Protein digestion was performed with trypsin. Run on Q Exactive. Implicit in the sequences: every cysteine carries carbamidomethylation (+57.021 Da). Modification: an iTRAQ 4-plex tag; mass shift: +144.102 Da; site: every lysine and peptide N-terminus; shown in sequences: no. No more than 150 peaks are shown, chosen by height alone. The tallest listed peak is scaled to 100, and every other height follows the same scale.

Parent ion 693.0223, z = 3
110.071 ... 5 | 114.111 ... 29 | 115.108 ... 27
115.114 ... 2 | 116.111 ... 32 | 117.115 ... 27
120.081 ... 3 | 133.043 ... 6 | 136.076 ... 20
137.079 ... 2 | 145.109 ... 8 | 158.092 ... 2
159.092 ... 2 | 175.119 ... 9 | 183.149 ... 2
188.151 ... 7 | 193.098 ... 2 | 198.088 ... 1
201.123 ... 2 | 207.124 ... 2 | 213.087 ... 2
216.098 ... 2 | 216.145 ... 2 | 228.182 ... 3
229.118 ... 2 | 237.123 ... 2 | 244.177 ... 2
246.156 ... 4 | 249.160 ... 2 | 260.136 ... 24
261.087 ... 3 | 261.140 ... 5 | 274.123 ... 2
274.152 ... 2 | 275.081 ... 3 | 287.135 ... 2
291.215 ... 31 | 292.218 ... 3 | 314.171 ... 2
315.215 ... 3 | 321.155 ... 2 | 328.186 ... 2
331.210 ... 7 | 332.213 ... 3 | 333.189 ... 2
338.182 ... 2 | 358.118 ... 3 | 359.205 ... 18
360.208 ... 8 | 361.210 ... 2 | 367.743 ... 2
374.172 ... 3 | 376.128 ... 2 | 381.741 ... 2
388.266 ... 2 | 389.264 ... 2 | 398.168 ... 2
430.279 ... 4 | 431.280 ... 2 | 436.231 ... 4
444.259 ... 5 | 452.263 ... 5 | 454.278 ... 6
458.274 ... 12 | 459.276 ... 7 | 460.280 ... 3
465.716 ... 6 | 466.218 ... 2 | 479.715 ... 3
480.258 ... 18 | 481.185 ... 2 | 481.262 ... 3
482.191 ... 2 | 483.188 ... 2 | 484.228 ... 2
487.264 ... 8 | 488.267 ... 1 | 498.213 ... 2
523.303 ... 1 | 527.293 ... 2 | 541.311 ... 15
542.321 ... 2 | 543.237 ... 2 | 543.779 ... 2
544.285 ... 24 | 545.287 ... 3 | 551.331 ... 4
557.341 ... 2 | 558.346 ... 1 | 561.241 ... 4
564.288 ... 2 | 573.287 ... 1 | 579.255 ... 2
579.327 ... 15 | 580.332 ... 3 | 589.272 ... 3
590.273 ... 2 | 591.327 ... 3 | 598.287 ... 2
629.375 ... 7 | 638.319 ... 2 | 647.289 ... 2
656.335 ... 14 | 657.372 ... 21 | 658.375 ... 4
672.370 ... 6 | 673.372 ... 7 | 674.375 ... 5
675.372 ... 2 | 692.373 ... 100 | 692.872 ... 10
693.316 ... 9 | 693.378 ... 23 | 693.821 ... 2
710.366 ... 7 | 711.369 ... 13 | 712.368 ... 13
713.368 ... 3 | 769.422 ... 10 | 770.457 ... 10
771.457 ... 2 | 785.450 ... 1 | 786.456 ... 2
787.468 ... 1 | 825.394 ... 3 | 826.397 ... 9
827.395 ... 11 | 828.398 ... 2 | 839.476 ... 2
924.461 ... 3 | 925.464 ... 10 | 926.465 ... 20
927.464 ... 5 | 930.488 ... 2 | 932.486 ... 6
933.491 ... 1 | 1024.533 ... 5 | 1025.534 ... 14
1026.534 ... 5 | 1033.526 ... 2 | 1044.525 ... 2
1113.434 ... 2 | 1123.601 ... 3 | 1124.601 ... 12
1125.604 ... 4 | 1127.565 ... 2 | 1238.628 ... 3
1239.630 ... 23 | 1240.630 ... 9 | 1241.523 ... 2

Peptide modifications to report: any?
No, none to report.

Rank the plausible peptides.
{"AVGDGILCNTYIDSYK": "99%"}

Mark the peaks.
291.22 is y1 +K, 454.28 is y2 +Y, 541.31 is y3 +S, 656.34 is y4 +D, 769.42 is y5 +I, 932.49 is y6 +Y, 1033.53 is y7 +T, 216.15 is b1 +A, 315.22 is b2 +V, 487.26 is b4 +GD, 544.29 is b5 +G, 657.37 is b6 +I, 770.46 is b7 +L, 930.49 is b8 +C, 1044.53 is b9 +N, 523.30 is y3-H2O, 1127.57 is b10-H2O, 188.15 is a1, 629.38 is a6, 358.12 is int CNT-H2O, 376.13 is int CNT, 133.04 is C(cam) immonium, 136.08 is Y immonium, 145.11 is tag ion, 114.11 is reporter ion, 115.11 is reporter ion, 115.11 is reporter ion, 116.11 is reporter ion, 117.12 is reporter ion, 137.08 is Y immonium isotope, 292.22 is y1 isotope, 488.27 is b4 isotope, 545.29 is b5 isotope, 658.38 is b6 isotope, 771.46 is b7 isotope, 933.49 is y6 isotope